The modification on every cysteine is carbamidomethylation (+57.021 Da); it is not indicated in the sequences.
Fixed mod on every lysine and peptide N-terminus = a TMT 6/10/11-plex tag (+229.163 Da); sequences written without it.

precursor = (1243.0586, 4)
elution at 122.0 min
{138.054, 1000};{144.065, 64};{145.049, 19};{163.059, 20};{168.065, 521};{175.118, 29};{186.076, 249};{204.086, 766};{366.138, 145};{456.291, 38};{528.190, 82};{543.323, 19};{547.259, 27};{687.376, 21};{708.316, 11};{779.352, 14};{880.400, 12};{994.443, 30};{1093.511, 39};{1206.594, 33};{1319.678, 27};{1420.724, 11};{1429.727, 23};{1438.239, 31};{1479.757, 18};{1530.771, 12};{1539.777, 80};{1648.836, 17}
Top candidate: no reliable match

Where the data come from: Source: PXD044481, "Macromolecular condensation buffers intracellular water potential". Organism: Mus musculus. The sample: material: primary lung fibroblasts; tmt channels: control, hypoosmotic, hyperosmotic, low temperature, high temperature (duplicates) mixed in one run. Digest: trypsin. MS2 spectra: HCD, acquired on Q Exactive.